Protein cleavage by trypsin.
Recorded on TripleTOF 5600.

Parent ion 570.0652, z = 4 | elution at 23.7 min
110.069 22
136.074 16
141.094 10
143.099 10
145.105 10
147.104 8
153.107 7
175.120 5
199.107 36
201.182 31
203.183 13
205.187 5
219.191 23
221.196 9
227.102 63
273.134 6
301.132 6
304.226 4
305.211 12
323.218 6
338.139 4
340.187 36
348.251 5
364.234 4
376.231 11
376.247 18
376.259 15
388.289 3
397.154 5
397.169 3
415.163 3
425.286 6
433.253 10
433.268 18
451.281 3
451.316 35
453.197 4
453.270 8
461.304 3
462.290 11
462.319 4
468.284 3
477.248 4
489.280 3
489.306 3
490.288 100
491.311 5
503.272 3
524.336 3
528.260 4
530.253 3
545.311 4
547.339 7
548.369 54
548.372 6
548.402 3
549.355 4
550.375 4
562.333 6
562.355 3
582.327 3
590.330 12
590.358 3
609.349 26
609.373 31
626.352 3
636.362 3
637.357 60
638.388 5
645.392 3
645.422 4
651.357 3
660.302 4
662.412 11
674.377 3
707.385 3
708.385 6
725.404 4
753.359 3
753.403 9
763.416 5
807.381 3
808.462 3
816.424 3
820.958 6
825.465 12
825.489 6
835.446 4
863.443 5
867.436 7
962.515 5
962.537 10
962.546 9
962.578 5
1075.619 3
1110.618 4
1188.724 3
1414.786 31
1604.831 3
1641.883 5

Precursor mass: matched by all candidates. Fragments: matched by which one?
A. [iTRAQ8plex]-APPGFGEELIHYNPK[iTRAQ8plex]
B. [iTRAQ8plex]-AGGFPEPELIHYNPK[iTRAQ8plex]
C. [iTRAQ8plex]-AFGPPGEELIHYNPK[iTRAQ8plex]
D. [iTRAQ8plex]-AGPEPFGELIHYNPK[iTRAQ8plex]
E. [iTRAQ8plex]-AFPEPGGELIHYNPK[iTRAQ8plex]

Best fit: B
The number of matched b and y ions is 8 for A, 14 for B, 8 for C, 9 for D and 8 for E.

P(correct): 99%
Fragment assignments:
mz,ion
451.316,y1
548.372,y2
662.412,y3
825.465,y4
962.537,y5
1075.619,y6
1188.724,y7
1414.786,y9
820.958,y11++
376.247,b1
433.268,b2
490.288,b3
637.357,b4
863.443,b6
645.392,y3-NH3
808.462,y4-NH3
763.416,y10-H2O++
348.251,a1
462.290,a3
340.187,PEL internal
364.234,LIH internal
453.197,PEPE internal
453.270,PELI internal
590.330,PELIH internal
110.069,Imm-H
136.074,Imm-Y
305.211,cleaved tag